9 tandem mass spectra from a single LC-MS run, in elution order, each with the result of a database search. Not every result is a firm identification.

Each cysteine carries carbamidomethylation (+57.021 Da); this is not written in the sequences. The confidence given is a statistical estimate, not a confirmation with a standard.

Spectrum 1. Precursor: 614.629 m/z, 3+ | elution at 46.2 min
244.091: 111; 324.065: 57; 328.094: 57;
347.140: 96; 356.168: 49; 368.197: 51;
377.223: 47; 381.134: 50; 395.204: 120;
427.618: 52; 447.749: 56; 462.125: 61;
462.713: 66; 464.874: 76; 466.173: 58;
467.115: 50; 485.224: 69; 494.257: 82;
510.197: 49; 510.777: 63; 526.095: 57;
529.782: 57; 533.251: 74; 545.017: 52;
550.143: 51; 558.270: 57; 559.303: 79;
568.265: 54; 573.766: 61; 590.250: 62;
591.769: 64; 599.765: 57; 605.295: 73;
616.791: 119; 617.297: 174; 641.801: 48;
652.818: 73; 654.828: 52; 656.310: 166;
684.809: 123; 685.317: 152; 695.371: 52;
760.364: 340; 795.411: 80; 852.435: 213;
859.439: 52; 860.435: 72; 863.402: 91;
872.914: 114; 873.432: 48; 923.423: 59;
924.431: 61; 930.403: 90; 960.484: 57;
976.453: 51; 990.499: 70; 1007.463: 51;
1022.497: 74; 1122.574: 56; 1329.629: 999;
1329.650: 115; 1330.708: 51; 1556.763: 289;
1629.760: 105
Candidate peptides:
#1 VGEGAVPNEHGTWLYGR - fairly confident, 90%
Bonds covered: 6 of 16
Fragment matches: {"y11": 1329.629, "y14": 1556.763, "y7": 852.435, "y10++ isotope": 617.297, "y11-H2O++": 656.310, "y3": 395.204, "y10++": 616.791, "internal-GEG": 244.091, "y16-NH3++": 863.402, "y6": 795.411}

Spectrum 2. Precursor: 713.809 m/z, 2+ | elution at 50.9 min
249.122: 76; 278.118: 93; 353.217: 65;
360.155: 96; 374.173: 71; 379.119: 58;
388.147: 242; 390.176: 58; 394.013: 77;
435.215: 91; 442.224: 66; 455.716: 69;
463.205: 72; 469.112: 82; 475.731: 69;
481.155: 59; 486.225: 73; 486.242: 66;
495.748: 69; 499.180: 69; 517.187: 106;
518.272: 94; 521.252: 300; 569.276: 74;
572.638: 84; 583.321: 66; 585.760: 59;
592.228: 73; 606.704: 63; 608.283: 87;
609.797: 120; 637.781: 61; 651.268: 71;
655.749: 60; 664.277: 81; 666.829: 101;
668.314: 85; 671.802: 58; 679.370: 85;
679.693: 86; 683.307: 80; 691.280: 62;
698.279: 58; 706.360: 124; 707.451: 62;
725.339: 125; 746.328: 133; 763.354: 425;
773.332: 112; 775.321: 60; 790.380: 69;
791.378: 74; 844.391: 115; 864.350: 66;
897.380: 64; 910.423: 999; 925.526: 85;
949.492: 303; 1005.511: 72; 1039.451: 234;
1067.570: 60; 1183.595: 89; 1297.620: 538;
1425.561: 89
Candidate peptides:
#1 [-17.0265]-QEFEFNQSSEAK - fairly confident, 90%
Bonds covered: 4 of 11
Fragment matches: {"y8": 910.423, "y7": 763.354, "y5": 521.252, "b3": 388.147, "y9": 1039.451, "y7-NH3": 746.328, "b4": 517.187, "a3": 360.155, "y8++": 455.716, "b4-H2O": 499.180, "internal-FNQ": 390.176}

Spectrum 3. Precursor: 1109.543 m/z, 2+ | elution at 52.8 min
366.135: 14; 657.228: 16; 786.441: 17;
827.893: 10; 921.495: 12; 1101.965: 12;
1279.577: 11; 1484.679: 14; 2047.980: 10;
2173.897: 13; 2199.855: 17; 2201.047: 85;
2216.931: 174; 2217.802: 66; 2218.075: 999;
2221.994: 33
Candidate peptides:
#1 IGPDGSVLTVANTGNGNQGQYR - tentative, 60%
#2 another sequence or form - tentative, 40%
Fragment matches: {"p": 2218.075, "b10-H2O": 921.495, "y12": 1279.577, "y20": 2047.980}

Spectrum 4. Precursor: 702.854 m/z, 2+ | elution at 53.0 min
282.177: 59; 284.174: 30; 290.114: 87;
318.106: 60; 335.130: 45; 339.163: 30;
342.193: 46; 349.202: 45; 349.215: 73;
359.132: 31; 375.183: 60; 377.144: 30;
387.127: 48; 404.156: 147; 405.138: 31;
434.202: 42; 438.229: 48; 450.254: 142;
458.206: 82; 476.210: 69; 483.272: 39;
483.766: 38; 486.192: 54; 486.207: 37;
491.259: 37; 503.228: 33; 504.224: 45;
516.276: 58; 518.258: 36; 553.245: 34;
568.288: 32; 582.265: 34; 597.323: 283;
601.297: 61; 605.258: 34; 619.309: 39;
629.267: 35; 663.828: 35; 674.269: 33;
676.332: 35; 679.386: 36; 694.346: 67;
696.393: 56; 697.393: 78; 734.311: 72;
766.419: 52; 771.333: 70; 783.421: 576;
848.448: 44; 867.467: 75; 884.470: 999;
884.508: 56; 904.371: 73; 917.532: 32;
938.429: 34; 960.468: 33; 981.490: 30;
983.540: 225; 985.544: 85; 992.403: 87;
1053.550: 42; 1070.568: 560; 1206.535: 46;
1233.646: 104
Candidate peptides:
#1 GNYSVTSVFTTTK - confident, 99%
Bonds covered: 9 of 12
Fragment matches: {"y8": 884.470, "y7": 783.421, "y10": 1070.568, "y5": 597.323, "y9": 983.540, "b4-H2O": 404.156, "y4": 450.254, "y11": 1233.646, "p-NH3++": 694.346, "internal-SVTS": 375.183, "b3-NH3": 318.106, "y6": 696.393, "b3": 335.130, "y3": 349.202, "y10-NH3": 1053.550, "y9-H2O++": 483.272, "y9-NH3++": 483.766, "b6-NH3": 605.258, "b9-NH3": 938.429, "b5-H2O": 503.228, "b4-NH3": 405.138}

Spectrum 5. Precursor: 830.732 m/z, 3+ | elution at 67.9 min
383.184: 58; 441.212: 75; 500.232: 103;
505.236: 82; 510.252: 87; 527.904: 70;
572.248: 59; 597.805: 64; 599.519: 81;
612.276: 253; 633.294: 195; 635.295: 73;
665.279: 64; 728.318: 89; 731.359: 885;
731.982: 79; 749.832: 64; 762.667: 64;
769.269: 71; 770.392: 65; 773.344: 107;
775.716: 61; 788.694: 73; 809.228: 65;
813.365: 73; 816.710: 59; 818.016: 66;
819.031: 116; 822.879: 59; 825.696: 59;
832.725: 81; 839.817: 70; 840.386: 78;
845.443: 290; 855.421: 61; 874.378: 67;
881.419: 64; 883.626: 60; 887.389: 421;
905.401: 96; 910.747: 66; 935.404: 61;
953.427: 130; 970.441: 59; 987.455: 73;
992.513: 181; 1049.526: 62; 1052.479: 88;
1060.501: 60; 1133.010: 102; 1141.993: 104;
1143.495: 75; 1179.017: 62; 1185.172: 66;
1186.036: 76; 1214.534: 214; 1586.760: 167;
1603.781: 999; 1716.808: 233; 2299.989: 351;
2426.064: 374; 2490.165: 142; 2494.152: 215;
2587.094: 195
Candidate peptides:
#1 EIEGACINPPVM[+15.9949]NGFIVQSNER - fairly confident, 90%
Bonds covered: 8 of 21
Fragment matches: {"y14": 1603.781, "b8": 887.389, "y7": 845.443, "internal-PPVM[+15.9949]NG": 612.276, "y5": 633.294, "y8": 992.513, "y14-NH3": 1586.760, "p": 2490.165, "b7": 773.344, "b5": 500.232, "y4": 505.236, "internal-PPVM[+15.9949]": 441.212, "y17-NH3++": 987.455, "y9": 1049.526}

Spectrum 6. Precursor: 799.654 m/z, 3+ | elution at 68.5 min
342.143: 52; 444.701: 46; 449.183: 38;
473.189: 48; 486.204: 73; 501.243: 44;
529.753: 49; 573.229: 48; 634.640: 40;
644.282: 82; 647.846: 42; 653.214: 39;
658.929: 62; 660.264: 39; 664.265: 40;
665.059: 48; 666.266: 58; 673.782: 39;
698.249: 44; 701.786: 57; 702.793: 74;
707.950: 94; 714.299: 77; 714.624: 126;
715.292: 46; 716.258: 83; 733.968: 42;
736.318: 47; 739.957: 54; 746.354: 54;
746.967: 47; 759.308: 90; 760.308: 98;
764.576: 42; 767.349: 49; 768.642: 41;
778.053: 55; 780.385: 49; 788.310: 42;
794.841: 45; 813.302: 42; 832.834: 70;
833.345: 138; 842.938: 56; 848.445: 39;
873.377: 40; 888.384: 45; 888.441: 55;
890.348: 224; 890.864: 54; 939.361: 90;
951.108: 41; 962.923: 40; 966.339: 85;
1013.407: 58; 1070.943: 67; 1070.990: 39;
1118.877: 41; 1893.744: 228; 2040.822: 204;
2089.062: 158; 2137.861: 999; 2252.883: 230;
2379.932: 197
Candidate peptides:
#1 GSDPFNDFDDDDGLGPHNFCR - fairly confident, 90%
Bonds covered: 9 of 20
Fragment matches: {"y18": 2137.861, "y19": 2252.883, "y16": 1893.744, "y15++": 890.348, "y17": 2040.822, "y13++": 759.308, "b7-NH3": 716.258, "y11++": 644.282, "b5-H2O": 486.204, "y14++": 832.834, "y12++": 701.786}

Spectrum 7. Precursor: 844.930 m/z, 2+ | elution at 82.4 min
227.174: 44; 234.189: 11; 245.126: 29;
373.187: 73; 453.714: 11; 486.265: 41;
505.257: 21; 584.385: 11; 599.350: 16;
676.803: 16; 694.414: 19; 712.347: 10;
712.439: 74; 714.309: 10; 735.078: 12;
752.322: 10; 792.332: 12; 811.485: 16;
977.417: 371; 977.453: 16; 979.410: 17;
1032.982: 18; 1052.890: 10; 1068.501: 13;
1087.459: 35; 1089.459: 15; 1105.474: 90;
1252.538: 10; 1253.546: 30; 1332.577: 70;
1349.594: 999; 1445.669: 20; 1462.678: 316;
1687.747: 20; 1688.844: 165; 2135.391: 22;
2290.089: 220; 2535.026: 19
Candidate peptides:
#1 LLLPFQPEMDGCIR - fairly confident, 90%
Bonds covered: 6 of 13
Fragment matches: {"y11": 1349.594, "y8": 977.417, "y12": 1462.678, "p": 1688.844, "y9": 1105.474, "b6": 712.439, "internal-PFQ": 373.187, "y11-NH3": 1332.577, "b2": 227.174, "y9-H2O": 1087.459, "internal-PF": 245.126, "y4": 505.257, "b5": 584.385, "y10": 1252.538}

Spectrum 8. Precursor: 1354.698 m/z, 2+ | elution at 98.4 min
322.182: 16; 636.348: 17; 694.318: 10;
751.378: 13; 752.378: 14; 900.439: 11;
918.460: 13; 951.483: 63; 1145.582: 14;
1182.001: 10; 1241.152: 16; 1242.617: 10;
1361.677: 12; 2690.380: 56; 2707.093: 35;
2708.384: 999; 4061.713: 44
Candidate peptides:
#1 DLSNLDFLNLQSGQLVSLDSQVFR - fairly confident, 90%
Bonds covered: 6 of 23
Fragment matches: {"p": 2708.384, "y8": 951.483, "y5": 636.348, "y2": 322.182, "b10": 1145.582, "y6": 751.378, "b8": 918.460, "b8-H2O": 900.439}

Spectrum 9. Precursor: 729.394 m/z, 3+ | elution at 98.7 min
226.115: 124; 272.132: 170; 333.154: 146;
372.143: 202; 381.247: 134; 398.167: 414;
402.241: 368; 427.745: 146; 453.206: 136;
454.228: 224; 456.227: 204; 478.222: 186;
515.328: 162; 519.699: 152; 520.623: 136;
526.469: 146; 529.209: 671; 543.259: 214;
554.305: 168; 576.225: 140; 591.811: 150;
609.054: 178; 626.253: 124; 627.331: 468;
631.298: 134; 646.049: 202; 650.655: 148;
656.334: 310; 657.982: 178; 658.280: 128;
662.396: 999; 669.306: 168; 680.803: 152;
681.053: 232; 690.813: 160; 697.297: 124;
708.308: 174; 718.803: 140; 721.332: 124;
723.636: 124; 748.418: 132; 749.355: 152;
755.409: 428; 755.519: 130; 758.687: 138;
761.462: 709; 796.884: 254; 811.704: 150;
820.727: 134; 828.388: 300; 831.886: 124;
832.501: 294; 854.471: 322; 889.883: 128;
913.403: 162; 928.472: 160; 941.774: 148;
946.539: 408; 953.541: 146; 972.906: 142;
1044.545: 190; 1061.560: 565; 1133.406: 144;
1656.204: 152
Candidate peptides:
#1 GDPGAMVSLVVVDNAVFLLNR - confident, 99%
Bonds covered: 10 of 20
Fragment matches: {"y5": 662.396, "y6": 761.462, "b6": 529.209, "y9": 1061.560, "b5": 398.167, "y8": 946.539, "y3": 402.241, "b9": 828.388, "y7": 832.501, "internal-PGAMVS": 543.259, "internal-PGAMV": 456.227, "y9-NH3": 1044.545, "y2-NH3": 272.132, "y4": 515.328, "b8-H2O": 697.297}

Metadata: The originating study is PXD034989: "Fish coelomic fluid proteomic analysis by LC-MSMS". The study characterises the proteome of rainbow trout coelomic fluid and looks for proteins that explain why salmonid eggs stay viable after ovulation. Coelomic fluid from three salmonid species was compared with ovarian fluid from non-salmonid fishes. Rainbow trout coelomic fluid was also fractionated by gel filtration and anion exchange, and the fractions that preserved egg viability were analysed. The enzyme used for digestion was trypsin. Instrument used: timsTOF Pro.